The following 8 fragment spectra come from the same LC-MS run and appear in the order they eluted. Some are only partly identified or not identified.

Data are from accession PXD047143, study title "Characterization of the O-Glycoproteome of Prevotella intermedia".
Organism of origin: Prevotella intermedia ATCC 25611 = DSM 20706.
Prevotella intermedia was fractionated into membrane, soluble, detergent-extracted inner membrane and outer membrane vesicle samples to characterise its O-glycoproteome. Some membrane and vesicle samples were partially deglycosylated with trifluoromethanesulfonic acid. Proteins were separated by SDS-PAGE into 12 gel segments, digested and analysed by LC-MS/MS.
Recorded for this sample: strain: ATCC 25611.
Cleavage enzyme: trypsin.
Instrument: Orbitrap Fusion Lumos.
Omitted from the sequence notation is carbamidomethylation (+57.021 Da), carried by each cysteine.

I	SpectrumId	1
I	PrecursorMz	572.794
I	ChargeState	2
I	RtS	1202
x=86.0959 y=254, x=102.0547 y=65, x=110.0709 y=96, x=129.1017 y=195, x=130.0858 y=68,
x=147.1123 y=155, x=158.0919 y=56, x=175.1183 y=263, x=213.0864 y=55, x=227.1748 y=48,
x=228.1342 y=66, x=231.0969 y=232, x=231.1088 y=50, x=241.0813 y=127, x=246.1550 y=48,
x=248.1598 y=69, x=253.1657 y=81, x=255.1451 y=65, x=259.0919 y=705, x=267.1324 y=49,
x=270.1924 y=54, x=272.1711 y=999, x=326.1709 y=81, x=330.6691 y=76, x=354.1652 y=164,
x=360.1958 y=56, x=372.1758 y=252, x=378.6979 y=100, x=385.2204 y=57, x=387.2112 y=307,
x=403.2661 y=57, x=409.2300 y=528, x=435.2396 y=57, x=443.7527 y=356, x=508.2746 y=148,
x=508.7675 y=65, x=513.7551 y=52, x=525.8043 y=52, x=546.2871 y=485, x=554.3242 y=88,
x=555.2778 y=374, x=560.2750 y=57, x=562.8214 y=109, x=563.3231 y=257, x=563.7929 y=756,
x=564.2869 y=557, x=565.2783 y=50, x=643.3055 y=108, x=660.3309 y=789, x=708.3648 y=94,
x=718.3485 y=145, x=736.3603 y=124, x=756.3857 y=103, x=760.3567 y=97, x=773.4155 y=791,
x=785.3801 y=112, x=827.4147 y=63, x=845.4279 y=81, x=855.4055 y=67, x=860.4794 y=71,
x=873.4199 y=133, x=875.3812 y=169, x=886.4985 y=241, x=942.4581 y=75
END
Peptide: EEILNHHPR, very strong
Modified residues: none | Formula: C49H77N17O15 | Monoisotopic mass: 1143.5785 Da | Matched intensity: 77% | Observed mass: 1143.573 Da | Residues the ladder does not order: none
Assignments:
  272.1711 y2
  773.4155 y6
  660.3309 y5
  563.7929 prec-H2O 2+
  259.0919 b2
  564.2869 prec-NH3 2+
  409.2300 y3
  546.2871 y4
  443.7527 y7 2+
  387.2112 y6 2+
  175.1183 y1
  86.0959 immonium L/I
  372.1758 b3
  886.4985 y7
  231.0969 a2
  354.1652 b3-H2O
  508.2746 y8 2+
  718.3485 b6-H2O
  873.4199 b7
  241.0813 b2-H2O
  736.3603 b6
  643.3055 y5-NH3
  756.3857 y6-NH3
  378.6979 y6-NH3 2+
  110.0709 immonium H
  708.3648 a6
  845.4279 a7
  330.6691 y5 2+
  855.4055 b7-H2O
  228.1342 int LN
  102.0547 a1
  255.1451 y2-NH3
  435.2396 y7-NH3 2+
  158.0919 y1-NH3
  227.1748 int IL
Apparently also in the isolation window: LRDAEAENAR, 2+, precursor 572.79. Ions: y2 246.1550, b2 270.1924, y3 360.1958, b3 385.2204, y5 560.2750, y7 760.3567, b7 785.3801, y8 875.3812

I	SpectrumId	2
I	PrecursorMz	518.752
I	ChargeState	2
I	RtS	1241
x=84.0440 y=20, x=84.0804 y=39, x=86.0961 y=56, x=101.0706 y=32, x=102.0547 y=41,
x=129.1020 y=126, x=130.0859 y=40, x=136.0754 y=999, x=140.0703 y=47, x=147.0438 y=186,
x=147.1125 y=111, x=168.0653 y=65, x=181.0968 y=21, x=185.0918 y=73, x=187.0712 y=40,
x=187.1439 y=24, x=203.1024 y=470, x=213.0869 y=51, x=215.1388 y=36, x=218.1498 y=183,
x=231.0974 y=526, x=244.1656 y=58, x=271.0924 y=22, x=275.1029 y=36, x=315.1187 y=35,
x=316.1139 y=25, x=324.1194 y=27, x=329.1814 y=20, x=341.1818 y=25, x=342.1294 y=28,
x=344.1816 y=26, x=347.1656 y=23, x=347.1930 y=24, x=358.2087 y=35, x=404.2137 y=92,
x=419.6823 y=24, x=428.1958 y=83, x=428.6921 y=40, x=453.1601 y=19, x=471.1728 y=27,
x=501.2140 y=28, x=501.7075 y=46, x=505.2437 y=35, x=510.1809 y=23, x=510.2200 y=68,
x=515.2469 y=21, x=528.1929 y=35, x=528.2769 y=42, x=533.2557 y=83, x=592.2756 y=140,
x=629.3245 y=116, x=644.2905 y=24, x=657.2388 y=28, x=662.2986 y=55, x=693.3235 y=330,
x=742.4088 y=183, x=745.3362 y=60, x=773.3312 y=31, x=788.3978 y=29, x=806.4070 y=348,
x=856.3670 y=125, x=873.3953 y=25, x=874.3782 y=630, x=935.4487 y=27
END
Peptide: TELTSM[Oxidation]NPK, very strong
Modified residues: oxidation on M6 | Formula: C42H73N11O17S | Monoisotopic mass: 1035.4907 Da | Matched intensity: 45% | Observed mass: 1035.489 Da | Residues the ladder does not order: none
Assignments:
  231.0974 b2
  203.1024 a2
  806.4070 y7
  693.3235 y6
  742.4088 y7-CH4SO
  592.2756 y5
  129.1020 y1-H2O
  629.3245 y6-CH4SO
  147.1125 y1
  244.1656 y2
  86.0961 immonium L/I
  213.0869 b2-H2O
  528.2769 y5-CH4SO
  102.0547 immonium E
  130.0859 y1-NH3
  84.0804 immonium K-NH3
  505.2437 y4
  358.2087 y3
  788.3978 y7-H2O
  935.4487 y8
  344.1816 b3
  341.1818 y3-NH3
  347.1656 y6 2+
  84.0440 immonium E-H2O

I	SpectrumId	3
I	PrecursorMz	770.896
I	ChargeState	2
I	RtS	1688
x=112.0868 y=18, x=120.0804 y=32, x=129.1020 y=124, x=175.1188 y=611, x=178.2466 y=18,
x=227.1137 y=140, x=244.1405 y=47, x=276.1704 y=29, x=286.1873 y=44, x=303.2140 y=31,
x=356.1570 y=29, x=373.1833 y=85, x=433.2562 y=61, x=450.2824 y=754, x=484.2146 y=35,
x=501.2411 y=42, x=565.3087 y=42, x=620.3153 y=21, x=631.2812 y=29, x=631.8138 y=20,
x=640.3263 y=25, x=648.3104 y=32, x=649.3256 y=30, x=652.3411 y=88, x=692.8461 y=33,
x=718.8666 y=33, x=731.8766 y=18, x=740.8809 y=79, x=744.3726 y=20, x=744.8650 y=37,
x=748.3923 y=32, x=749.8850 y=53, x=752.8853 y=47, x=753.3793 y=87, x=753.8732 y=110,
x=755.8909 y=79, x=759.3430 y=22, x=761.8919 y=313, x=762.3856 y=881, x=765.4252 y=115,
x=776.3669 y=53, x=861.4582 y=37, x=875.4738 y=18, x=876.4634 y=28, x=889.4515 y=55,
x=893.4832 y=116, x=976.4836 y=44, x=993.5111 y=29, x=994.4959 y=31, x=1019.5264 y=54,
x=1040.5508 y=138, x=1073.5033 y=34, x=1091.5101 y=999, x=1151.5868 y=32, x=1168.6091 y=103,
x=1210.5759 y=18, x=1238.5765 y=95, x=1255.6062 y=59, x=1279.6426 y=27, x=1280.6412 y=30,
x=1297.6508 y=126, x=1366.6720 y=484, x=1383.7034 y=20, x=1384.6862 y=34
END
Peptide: SREQFQLSDFKR, very strong
Modified residues: none | Formula: C67H105N21O21 | Monoisotopic mass: 1539.7794 Da | Matched intensity: 86% | From protein: Small ribosomal subunit protein uS10 (rpsJ, A0A0H5B636) | Location: 60-71 | Observed mass: 1539.777 Da | Residues the ladder does not order: S1-R2
Assignments:
  1091.5101 b9
  762.3856 prec-NH3 2+
  450.2824 y3
  175.1188 y1
  1366.6720 b11
  761.8919 prec-H2O 2+
  227.1137 b2-NH3
  1040.5508 y8
  1297.6508 y10
  893.4832 y7
  765.4252 y6
  1168.6091 y9
  1238.5765 b10
  652.3411 y5
  373.1833 b3
  433.2562 y3-NH3
  889.4515 b7
  776.3669 b6
  244.1405 b2
  286.1873 y2-NH3
  976.4836 b8
  565.3087 y4
  501.2411 b4
  861.4582 a7
  484.2146 b4-NH3
  1073.5033 b9-H2O
  718.8666 y11-NH3 2+
  120.0804 immonium F
  648.3104 b5
  1151.5868 y9-NH3
  748.3923 y6-NH3
  303.2140 y2
  1280.6412 y10-H2O M+1
  649.3256 y10 2+
  356.1570 b3-NH3
  631.2812 b5-NH3
  276.1704 int FK
  876.4634 y7-NH3
  1279.6426 y10-H2O
  640.3263 y10-H2O 2+
  759.3430 b6-NH3
  620.3153 a5
  1210.5759 a10
  112.0868 immonium R-NH3
  875.4738 y7-H2O

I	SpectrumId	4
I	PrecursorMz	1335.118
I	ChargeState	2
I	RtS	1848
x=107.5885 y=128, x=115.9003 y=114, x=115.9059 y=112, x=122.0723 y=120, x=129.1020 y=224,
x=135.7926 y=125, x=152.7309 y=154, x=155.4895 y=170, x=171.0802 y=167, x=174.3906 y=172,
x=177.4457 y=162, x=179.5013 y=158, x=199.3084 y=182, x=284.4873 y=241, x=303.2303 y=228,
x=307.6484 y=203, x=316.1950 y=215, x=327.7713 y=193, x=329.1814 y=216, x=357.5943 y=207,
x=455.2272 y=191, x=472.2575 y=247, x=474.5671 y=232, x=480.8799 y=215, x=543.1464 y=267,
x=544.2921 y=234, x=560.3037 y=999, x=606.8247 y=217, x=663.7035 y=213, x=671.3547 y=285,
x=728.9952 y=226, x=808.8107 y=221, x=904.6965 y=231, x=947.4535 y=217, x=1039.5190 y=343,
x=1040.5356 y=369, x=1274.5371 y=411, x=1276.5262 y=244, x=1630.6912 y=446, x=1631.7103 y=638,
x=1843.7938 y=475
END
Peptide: GVKCVSPVPDPSATPEDEEDPQSTK, weak
Observed mass: 2668.221 Da
Assignments:
  560.3037 y5
  1630.6912 y15
  1274.5371 y11
  1039.5190 b10
  544.2921 b5
  129.1020 a2

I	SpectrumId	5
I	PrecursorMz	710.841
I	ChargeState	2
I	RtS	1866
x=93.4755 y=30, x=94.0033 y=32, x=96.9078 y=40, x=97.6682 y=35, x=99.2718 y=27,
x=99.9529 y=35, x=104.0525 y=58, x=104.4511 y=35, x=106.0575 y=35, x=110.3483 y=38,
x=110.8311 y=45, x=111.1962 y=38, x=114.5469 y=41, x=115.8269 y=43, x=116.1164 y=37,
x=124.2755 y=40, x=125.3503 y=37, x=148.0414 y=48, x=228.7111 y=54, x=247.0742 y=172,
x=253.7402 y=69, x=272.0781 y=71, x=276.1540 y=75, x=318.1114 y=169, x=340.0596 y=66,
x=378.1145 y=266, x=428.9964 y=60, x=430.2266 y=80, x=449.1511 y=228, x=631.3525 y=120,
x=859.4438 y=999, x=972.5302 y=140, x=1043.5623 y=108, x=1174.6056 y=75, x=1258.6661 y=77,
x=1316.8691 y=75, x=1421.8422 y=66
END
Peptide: MDMALPMGQGNKK, strong
Modified residues: none | Formula: C58H101N17O18S3 | Monoisotopic mass: 1419.6673 Da | Matched intensity: 66% | Observed mass: 1419.667 Da | Residues the ladder does not order: M1-D2, P6-M7, G8-K13
Assignments:
  859.4438 y8
  378.1145 b3
  449.1511 b4
  247.0742 b2
  318.1114 int DMA
  972.5302 y9
  631.3525 y6
  1043.5623 y10
  430.2266 y8 2+
  1174.6056 y11
  104.0525 immonium M

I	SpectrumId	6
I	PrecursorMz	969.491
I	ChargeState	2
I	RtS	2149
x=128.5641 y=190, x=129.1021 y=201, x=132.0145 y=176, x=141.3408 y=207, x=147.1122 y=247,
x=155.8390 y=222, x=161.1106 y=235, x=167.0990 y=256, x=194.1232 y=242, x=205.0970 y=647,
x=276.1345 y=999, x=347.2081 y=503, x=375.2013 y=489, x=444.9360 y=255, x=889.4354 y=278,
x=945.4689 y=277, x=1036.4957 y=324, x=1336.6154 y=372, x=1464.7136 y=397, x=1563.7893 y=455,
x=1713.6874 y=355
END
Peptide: GFAVVKYNNFYSTGATAK, strong
Modified residues: none | Formula: C90H132N22O26 | Monoisotopic mass: 1936.9683 Da | Matched intensity: 63% | Observed mass: 1936.967 Da | Residues the ladder does not order: G1-F2, Y7-N9, F10-A17
Assignments:
  276.1345 b3
  205.0970 b2
  347.2081 a4
  375.2013 b4
  1563.7893 y14
  1464.7136 y13
  1336.6154 y12
  945.4689 y9
  147.1122 y1
  129.1021 y1-H2O

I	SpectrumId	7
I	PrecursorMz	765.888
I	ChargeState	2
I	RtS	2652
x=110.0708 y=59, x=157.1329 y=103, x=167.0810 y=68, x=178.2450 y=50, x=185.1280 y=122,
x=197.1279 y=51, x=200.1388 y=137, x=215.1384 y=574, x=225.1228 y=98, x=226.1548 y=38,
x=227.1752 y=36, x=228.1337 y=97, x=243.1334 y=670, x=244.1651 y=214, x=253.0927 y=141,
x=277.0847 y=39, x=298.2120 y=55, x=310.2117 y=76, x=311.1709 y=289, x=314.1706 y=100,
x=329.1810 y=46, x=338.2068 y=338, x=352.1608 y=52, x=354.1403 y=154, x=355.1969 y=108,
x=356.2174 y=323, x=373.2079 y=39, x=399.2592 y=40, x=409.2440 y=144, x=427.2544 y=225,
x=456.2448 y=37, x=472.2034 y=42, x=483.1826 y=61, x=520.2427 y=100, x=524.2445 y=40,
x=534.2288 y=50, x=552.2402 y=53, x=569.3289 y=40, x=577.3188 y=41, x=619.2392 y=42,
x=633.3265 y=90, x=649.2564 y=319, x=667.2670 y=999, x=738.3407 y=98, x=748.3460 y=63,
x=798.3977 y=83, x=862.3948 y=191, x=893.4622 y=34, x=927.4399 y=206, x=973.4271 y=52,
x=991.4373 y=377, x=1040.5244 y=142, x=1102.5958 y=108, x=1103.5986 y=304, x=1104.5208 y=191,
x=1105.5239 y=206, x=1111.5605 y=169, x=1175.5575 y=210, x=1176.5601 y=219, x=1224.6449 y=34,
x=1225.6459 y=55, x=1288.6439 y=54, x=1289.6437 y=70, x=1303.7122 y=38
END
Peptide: ELLAIENDLM[Oxidation]EPK, very strong
Modified residues: oxidation on M10 | Formula: C66H111N15O24S | Monoisotopic mass: 1529.7647 Da | Matched intensity: 63% | Observed mass: 1529.761 Da | Residues the ladder does not order: E1-L2, P12-K13
Assignments:
  243.1334 b2
  215.1384 a2
  991.4373 y8
  338.2068 b3-H2O
  356.2174 b3
  427.2544 b4
  1176.5601 y10 M+1
  244.1651 y2
  1175.5575 y10
  927.4399 y8-CH4SO
  1105.5239 y9 M+1
  1104.5208 y9
  862.3948 y7
  1111.5605 y10-CH4SO
  409.2440 b4-H2O
  1040.5244 y9-CH4SO
  185.1280 int LA
  355.1969 y3-H2O
  157.1329 int LA-CO
  314.1706 int AIE
  520.2427 y4
  225.1228 b2-H2O
  633.3265 y5
  798.3977 y7-CH4SO
  1289.6437 y11 M+1
  748.3460 y6
  298.2120 int LLA
  1288.6439 y11
  973.4271 y8-H2O
  472.2034 int IEND
  569.3289 y5-CH4SO
  399.2592 a4
  373.2079 y3
  277.0847 int M[Oxidation]E
  226.1548 y2-H2O
  456.2448 y4-CH4SO
  227.1752 int LL
  1224.6449 y11-CH4SO

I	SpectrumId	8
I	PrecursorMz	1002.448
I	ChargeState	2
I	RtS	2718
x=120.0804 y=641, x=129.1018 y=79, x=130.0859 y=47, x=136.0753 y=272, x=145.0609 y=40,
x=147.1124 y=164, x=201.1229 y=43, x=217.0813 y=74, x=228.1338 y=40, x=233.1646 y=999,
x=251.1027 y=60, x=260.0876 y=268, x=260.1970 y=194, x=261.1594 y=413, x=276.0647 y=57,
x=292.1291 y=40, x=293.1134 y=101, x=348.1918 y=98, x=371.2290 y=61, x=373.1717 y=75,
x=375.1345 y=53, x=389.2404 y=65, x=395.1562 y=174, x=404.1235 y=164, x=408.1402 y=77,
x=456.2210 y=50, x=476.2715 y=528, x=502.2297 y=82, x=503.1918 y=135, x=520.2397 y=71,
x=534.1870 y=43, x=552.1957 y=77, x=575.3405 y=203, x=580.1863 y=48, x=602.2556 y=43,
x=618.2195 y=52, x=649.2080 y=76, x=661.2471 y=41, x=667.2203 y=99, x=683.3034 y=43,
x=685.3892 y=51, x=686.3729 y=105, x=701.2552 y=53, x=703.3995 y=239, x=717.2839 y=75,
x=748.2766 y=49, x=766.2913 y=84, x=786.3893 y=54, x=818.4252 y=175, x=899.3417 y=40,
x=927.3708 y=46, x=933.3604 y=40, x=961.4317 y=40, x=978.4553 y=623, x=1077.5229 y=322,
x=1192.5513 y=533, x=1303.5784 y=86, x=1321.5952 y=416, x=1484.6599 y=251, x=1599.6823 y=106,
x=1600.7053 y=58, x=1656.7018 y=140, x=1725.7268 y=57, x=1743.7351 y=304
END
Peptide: FLSGDYEDVCDQVSELK, very strong
Modified residues: only the fixed ones | Formula: C86H130N20O33S | Monoisotopic mass: 2002.8830 Da | Matched intensity: 87% | From protein: Deoxyribose-phosphate aldolase (deoC, A0A246EVP8) | Location: 157-173 | Observed mass: 2002.881 Da | Residues the ladder does not order: F1-L2
Assignments:
  233.1646 a2
  120.0804 immonium F
  978.4553 y8
  1192.5513 y10
  476.2715 y4
  1321.5952 y11
  261.1594 b2
  1077.5229 y9
  1743.7351 y15
  136.0753 immonium Y
  260.0876 int SGD
  1484.6599 y12
  703.3995 y6
  575.3405 y5
  260.1970 y2
  818.4252 y7
  147.1124 y1
  404.1235 int CDQ
  1656.7018 y14
  503.1918 int VCDQ
  1599.6823 y13
  686.3729 y6-NH3
  293.1134 int YE
  348.1918 b3
  1303.5784 y11-H2O
  502.2297 b5-H2O
  129.1018 y1-H2O
  408.1402 int DYE
  373.1717 int LSGD
  217.0813 int SE
  520.2397 b5
  389.2404 y3
  371.2290 y3-H2O
  1725.7268 y15-H2O
  276.0647 int CD
  375.1345 int DVC
  685.3892 y6-H2O
  130.0859 y1-NH3
  927.3708 b8
  201.1229 int LS
  683.3034 b6
  961.4317 y8-NH3
  145.0609 int SG
  228.1338 int QV